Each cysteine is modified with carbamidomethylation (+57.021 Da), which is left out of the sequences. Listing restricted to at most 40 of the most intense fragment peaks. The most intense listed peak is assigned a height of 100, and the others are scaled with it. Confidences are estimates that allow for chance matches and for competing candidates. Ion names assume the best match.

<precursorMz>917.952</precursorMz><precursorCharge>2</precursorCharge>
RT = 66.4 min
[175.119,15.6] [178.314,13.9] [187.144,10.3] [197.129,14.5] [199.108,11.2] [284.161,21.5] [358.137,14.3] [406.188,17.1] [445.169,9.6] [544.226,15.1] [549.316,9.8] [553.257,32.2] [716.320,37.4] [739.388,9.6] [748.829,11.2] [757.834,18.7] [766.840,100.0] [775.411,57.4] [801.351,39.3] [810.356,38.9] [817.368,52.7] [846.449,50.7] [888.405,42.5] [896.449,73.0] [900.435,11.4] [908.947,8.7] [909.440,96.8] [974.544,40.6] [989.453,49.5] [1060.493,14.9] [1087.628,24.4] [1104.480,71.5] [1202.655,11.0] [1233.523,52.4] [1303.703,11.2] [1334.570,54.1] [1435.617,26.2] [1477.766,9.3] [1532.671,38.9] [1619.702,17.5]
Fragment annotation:
175.119 y1
358.137 b3
445.169 b4
549.316 y5
739.388 y14 2+
775.411 y7
846.449 y8
908.947 precursor-H2O 2+
909.440 precursor-NH3 2+
974.544 y9
989.453 b9
1060.493 b10
1087.628 y10
1202.655 y11
1303.703 y12
1477.766 y14
Putative peptide: (carb)-GQESSTDIKAPEGFAVR
Reliability: 0.80
Observed mass: 1833.889 Da

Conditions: Sample species: Homo sapiens. Conditions of this sample: method: Orbitrap Fusion Lumos, trypsin digest, EThcD. Protease: trypsin. The peptide ions were fragmented by HCD.